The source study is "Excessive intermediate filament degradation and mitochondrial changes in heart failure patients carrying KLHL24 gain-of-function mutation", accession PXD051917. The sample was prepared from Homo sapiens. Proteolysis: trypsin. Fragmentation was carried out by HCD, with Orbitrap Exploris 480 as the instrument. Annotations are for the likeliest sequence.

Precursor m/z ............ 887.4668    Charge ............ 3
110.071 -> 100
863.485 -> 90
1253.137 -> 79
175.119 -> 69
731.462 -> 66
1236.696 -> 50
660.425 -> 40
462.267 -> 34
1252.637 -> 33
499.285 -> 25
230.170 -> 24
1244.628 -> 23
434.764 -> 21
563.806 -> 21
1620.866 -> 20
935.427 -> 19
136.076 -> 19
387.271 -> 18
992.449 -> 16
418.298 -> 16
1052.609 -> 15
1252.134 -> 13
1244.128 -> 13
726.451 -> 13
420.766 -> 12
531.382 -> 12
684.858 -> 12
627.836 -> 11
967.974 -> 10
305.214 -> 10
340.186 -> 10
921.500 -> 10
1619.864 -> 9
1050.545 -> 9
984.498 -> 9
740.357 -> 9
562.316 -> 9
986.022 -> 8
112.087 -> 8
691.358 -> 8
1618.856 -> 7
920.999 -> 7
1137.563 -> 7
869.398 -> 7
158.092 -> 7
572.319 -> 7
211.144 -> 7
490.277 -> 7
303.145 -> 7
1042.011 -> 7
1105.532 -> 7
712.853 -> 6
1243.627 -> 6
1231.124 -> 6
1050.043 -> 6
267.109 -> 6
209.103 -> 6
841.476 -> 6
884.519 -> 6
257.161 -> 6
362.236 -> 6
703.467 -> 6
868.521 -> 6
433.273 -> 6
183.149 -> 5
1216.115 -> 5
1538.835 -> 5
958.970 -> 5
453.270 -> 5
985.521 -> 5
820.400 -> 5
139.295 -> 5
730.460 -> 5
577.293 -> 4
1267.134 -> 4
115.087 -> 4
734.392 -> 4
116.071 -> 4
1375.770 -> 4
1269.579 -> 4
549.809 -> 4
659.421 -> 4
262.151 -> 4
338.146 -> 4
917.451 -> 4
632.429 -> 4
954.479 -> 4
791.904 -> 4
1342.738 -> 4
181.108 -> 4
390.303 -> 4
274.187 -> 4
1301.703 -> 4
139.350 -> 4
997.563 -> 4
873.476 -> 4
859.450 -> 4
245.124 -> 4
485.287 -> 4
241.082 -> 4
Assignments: y1 +R (175.12); y2 +V (274.19); y3 +L (387.27); y6 +PLE (726.45); y8 +GT (884.52); y10 +PA (1052.61); y12 +PS (1236.70); y16++ (863.49); y17++ +D (921.00); y18++ +E (985.52); y19++ +E (1050.04); b1 +(+304.21)-G (362.24); b2 +A (433.27); b3 +E (562.32); b4 +E (691.36); b5 +E (820.40); b6 +D (935.43); b7 +G (992.45); b8 +I (1105.53); b10++ +YR (712.85); b15++ (917.45); b16++ +T (967.97); b19++ +PLE (1137.56); y1-NH3 (158.09); y2-NH3 (257.16); y4-NH3 (499.29); y13-NH3 (1375.77); y14-NH3 (1538.84); b16-H2O++ (958.97); int(PLE) (340.19); int(PLEL) (453.27); int(GIYR) (490.28); imm(R-NH3) (112.09); imm(Y) (136.08); whole tag (305.21); y17++ iso1 (921.50); y18++ iso1 (986.02); y19++ iso1 (1050.55)
Possible identities: {"(+304.21)-GAEEEDGIYRPSPAGTPLELVR": "very high"}
Precursor error: +0.3 ppm
Explained intensity: 40%
Bonds covered: 16 of 21
Protein match: Striated muscle preferentially expressed protein kinase (SPEG, Q15772)
Location: 2365-2386
Taxon: Homo sapiens
Residues the ladder does not order: Y9-R10, P11-S12, P13-A14, P17-E19